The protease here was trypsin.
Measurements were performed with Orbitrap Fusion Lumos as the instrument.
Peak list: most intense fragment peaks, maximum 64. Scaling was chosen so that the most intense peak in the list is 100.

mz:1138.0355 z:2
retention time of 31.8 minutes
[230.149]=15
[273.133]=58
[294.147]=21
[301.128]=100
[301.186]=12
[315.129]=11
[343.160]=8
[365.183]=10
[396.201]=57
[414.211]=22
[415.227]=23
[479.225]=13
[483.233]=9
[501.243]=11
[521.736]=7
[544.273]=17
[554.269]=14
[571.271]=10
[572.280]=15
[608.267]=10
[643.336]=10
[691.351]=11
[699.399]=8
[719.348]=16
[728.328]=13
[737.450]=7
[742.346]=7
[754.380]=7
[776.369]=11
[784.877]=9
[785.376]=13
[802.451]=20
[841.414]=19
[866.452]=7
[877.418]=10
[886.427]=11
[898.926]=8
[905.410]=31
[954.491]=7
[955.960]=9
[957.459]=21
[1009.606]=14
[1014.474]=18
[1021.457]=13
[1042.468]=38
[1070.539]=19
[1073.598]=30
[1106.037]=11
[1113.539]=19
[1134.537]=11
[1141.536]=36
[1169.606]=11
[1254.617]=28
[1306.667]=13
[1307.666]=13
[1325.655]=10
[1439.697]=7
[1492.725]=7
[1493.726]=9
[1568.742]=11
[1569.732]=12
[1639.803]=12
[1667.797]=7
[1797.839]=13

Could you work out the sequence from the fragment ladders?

In neutral form, the 2+ precursor at m/z 1138.0355 has a mass of 2274.056 Da.

With water plus a proton (19.018) as the starting point, the y ladder from the C-terminus reads:
y2 294.147: +275.129 = a gap, perhaps F + Q, or K + M(+15.99)
y3 365.183: +71.036 = A
y4 479.225: +114.042 = N
y5 608.267: +129.042 = E
y? 1021.457: +413.190 = a gap, not read here
y? 1134.537: +113.080 = L/I
Spacing between the final y ion and MH+: 1140.53 = a gap, not read here

b series read N-terminus first; origin at a proton (1.007):
b2 301.128: +300.121 = a gap, perhaps H + Y, or N + W
b3 414.211: +113.083 = L/I
b4 501.243: +87.032 = S
b5 572.280: +71.037 = A
b6 719.348: +147.068 = F
b7 776.369: +57.021 = G
b8 905.410: +129.041 = E
b9 1042.468: +137.058 = H
b10 1141.536: +99.068 = V
b11 1254.617: +113.081 = L/I
b12 1325.655: +71.038 = A
b13 1439.697: +114.042 = N
b14 1568.742: +129.045 = E
b15 1667.797: +99.055 = V

So far the sequence reads {300.121}LSAFGEHVLANEVENA{275.129}, with masses in place of the unread parts. L stands for leucine or isoleucine, which have the same mass.

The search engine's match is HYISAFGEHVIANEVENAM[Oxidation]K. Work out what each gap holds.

300.121: HY, 300.122 by calculation
275.129: M[Oxidation]K, 275.130 by calculation
Calculated mass 2274.074 Da; observed 2274.056 Da.

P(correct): 99%
Fragment annotation:
| m/z | ion |
|---|---|
| 294.147 | y2 |
| 365.183 | y3 |
| 479.225 | y4 |
| 608.267 | y5 |
| 1021.457 | y9 |
| 1134.537 | y10 |
| 301.128 | b2 |
| 414.211 | b3 |
| 501.243 | b4 |
| 572.280 | b5 |
| 719.348 | b6 |
| 776.369 | b7 |
| 905.410 | b8 |
| 1042.468 | b9 |
| 1141.536 | b10 |
| 571.271 | b10 2+ |
| 1254.617 | b11 |
| 1325.655 | b12 |
| 1439.697 | b13 |
| 1568.742 | b14 |
| 784.877 | b14 2+ |
| 1667.797 | b15 |
| 898.926 | b16 2+ |
| 230.149 | y2-CH4SO |
| 301.186 | y3-CH4SO |
| 415.227 | y4-CH4SO |
| 544.273 | y5-CH4SO |
| 643.336 | y6-CH4SO |
| 886.427 | y8-CH4SO |
| 957.459 | y9-CH4SO |
| 1070.539 | y10-CH4SO |
| 1169.606 | y11-CH4SO |
| 1306.667 | y12-CH4SO |
| 1492.725 | y14-CH4SO |
| 396.201 | b3-H2O |
| 483.233 | b4-H2O |
| 554.269 | b5-H2O |
| 273.133 | a2 |
| 691.351 | a6 |
| 877.418 | a8 |
| 1014.474 | a9 |
| 1113.539 | a10 |
| 1639.803 | a15 |
| 1106.037 | precursor-CH4SO 2+ |
| 315.129 | ANE internal |
| 343.160 | NEV internal |
| 785.376 | b14 2+ iso1 |
| 1307.666 | y12-CH4SO iso1 |
| 1493.726 | y14-CH4SO iso1 |
| 1569.732 | b14 iso1 |